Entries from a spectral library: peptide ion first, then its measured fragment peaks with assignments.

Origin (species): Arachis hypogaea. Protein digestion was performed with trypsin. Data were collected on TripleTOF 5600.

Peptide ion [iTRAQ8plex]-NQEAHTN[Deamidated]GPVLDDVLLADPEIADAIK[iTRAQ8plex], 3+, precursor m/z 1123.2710
110.072 : 104 immonium H;
141.094 : 96;
143.102 : 120;
145.114 : 88;
147.111 : 128;
199.107 : 98 internal PE-CO;
201.189 : 168;
203.187 : 122;
219.196 : 209;
221.190 : 103;
227.105 : 215 internal PE;
232.146 : 119;
253.089 : 135;
255.089 : 280;
259.097 : 168;
305.215 : 161 whole tag;
369.134 : 103;
419.266 : 104;
451.319 : 689 y1;
547.310 : 142 b2;
564.407 : 144 y2;
579.278 : 168 b8++;
597.305 : 185;
635.438 : 307 y3;
654.332 : 165;
661.443 : 151;
668.323 : 97 b10-H2O++;
676.360 : 120 b3;
677.343 : 296 b10++;
712.331 : 99;
729.378 : 144 b4-H2O;
747.396 : 367 b4;
750.474 : 112 y4;
791.894 : 90;
821.485 : 104;
821.514 : 136 y5;
839.926 : 104;
848.427 : 97;
856.445 : 135;
884.444 : 240 b5;
884.479 : 159;
898.450 : 310 b14++;
898.938 : 247;
954.981 : 215 b15++;
985.508 : 97 b6;
1100.516 : 343 b7;
1100.539 : 89;
1100.547 : 237;
1157.534 : 131 b8;
1157.580 : 88;
1160.678 : 282 y8;
1160.726 : 195;
1161.702 : 184;
1254.624 : 143 b9;
1275.769 : 91;
1325.683 : 311;
1345.704 : 89;
1354.708 : 135;
1382.769 : 120;
1465.755 : 105;
1678.765 : 97 b13-H2O;
1696.818 : 999 b13;
1909.970 : 121;
2245.355 : 95
Confidence: 99%

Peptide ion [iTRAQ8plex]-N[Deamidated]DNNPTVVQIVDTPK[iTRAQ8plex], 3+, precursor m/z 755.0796
110.075 : 189;
136.076 : 269;
143.101 : 337;
145.099 : 257;
145.108 : 162;
147.108 : 381;
159.101 : 201;
160.087 : 175;
163.098 : 188;
163.112 : 255;
175.118 : 161;
181.096 : 188;
185.087 : 161;
201.184 : 999;
203.180 : 202;
219.192 : 542;
221.197 : 310;
228.134 : 322;
243.105 : 216;
255.089 : 255;
305.212 : 350 whole tag;
312.150 : 160;
314.130 : 324;
314.146 : 202;
315.135 : 367;
341.224 : 134;
344.146 : 186;
360.211 : 134;
382.172 : 168;
404.274 : 258;
418.281 : 134;
418.301 : 172;
420.236 : 403 b1;
451.318 : 605 y1;
481.229 : 175;
535.265 : 272 b2;
548.372 : 362 y2;
572.285 : 134;
573.281 : 176;
649.313 : 187 b3;
746.408 : 200;
748.403 : 214;
752.370 : 164;
763.317 : 135;
763.355 : 743 b4;
764.335 : 158;
764.420 : 205;
764.440 : 134 y4;
764.456 : 134;
836.392 : 173;
863.517 : 175 y5;
915.432 : 186;
926.399 : 231;
926.432 : 191;
943.431 : 362;
943.436 : 389 b6-H2O;
960.498 : 160;
961.450 : 245 b6;
1008.469 : 283;
1009.485 : 295;
1042.518 : 339 b7-H2O;
1060.516 : 270 b7;
1080.489 : 217;
1159.634 : 147
Confidence: 99%

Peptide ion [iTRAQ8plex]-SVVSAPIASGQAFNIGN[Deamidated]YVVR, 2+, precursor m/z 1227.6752
141.097 : 28;
143.101 : 20;
147.109 : 24;
149.119 : 21;
175.120 : 99 y1;
201.184 : 52;
203.185 : 24;
219.194 : 52;
221.195 : 28;
274.195 : 20;
305.211 : 37 whole tag;
362.225 : 24;
374.229 : 72;
392.241 : 234 b1;
392.264 : 32;
445.301 : 21;
463.309 : 43 a2;
463.328 : 28;
473.295 : 73 b2-H2O;
491.312 : 194 b2;
536.324 : 999 y4;
562.384 : 43 a3;
590.381 : 314 b3;
605.338 : 38;
633.328 : 28;
634.326 : 29 y5-NH3;
651.326 : 21;
651.345 : 44 y5;
651.370 : 20;
659.395 : 68 b4-H2O;
659.416 : 43;
677.401 : 164 b4;
677.426 : 94;
677.447 : 21;
708.362 : 77 y6;
708.385 : 39;
720.456 : 35 a5;
730.412 : 38;
730.444 : 135 b5-H2O;
747.440 : 20;
748.406 : 27;
748.440 : 208 b5;
748.464 : 135;
821.456 : 34 y7;
845.509 : 24 b6;
886.436 : 25;
918.466 : 22 y8-NH3;
935.472 : 32;
958.570 : 44;
958.601 : 37 b7;
1029.638 : 45 b8;
1082.586 : 28;
1153.604 : 21 y10;
1153.635 : 47;
1218.219 : 21;
1219.157 : 31 prec-NH3++;
1338.657 : 21 y12;
1338.704 : 40;
1425.721 : 44 y13;
1496.713 : 23;
1496.766 : 45 y14;
1496.791 : 23;
1496.830 : 21;
2436.340 : 77
Confidence: 98%